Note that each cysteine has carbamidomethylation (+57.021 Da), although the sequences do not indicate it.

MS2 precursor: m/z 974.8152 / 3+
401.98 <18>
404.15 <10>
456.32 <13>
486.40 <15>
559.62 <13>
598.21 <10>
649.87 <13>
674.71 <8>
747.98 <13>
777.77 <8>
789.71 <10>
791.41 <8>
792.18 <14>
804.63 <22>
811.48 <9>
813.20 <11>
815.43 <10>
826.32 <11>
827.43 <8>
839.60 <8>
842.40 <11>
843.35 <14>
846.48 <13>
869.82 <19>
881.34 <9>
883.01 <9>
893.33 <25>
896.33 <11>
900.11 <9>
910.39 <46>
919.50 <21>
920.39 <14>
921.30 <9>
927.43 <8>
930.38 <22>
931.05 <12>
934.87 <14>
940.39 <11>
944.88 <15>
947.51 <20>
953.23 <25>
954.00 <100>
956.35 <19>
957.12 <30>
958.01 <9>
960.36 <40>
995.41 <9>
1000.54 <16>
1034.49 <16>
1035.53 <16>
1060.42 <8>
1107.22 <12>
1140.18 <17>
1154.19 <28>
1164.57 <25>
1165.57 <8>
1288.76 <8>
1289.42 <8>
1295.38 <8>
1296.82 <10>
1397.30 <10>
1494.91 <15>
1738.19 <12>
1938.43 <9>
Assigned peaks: 404.15: y3+ +KTR; 947.51: y8+; 1034.49: y9+ +S; 1295.38: y11+ +TC; 456.32: y12+++ +A; 869.82: y15++ +EIE; 1000.54: y17++ +YV; 1288.76: y22++; 944.88: b16++; 1154.19: b20++; 674.71: y12-H2O++; 791.41: b7-H2O+; 1060.42: b18-NH3++; 910.39: y16-H2O++ or y16-NH3++
Putative peptide: M[+15.9949]KADIHPNYVEIEATCSCGNVIKTR
How sure: 90%
Modifications: oxidation on M1 | Matched intensity: 22% | Backbone bonds with an ion: 9 of 24 | Stretches of unproven order: M1-A3, D4-N8, Y9-V10, E11-E13, T15-C16, C18-N20, V21-I22, K23-R25

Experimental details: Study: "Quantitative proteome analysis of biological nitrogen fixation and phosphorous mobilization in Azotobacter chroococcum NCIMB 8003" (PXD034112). The sample: organism: Azotobacter chroococcum; strain: NCIMB 8003; material: cells. Protein cleavage by trypsin. Fragmentation by CID; spectra measured on Orbitrap Fusion. MS2 resolution: low (0.5 m/z tolerance).